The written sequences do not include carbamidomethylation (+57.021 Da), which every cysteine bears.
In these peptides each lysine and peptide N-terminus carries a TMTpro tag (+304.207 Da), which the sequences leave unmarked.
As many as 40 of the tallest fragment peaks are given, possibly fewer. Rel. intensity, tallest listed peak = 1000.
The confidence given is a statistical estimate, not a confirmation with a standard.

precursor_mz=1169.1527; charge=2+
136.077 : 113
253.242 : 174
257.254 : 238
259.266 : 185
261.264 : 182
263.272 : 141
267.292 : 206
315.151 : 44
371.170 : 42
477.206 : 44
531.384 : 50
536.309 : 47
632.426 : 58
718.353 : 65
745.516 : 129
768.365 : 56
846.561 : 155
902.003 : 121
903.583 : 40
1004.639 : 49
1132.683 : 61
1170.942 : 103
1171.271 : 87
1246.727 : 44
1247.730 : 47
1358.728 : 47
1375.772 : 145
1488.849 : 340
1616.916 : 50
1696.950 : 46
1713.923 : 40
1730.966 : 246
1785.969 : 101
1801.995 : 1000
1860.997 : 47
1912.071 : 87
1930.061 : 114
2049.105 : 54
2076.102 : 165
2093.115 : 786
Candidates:
  IITITGTQDQIQNAQYLL (0.99)
Mods: only the fixed ones | Elemental formula: C98[13C]7H174N24[15N]2O33 | Share of listed intensity explained: 66% | Backbone bonds with an ion: 15 of 17 | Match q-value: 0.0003 | Precursor neutral mass: 2336.291 Da | Peptide ends: one end was not made by the enzyme | Stretches of unproven order: I1-I2
Peak assignments:
Y immonium 136.077
int(NAQY) 477.206
b2 531.384
y4 536.309
b3 632.426
b4 745.516
b5 846.561
b6 903.583
b7 1004.639
b8 1132.683
b9 1247.730
b10-NH3 1358.728
b10 1375.772
b11 1488.849
b12 1616.916
b13-NH3 1713.923
b13 1730.966
b14 1801.995
b15-H2O 1912.071
b15 1930.061
b16-NH3 2076.102
b16 2093.115

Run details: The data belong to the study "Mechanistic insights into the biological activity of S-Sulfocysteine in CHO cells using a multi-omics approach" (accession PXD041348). Source organism: Cricetulus griseus. Recorded for this sample: run type: fraction series; strain: CHO-K1 GS; material: cells; extract: tryptic peptides, high pH reversed-phase fraction; fraction: fraction 3. Protease: trypsin. The mass spectrometer was timsTOF Pro.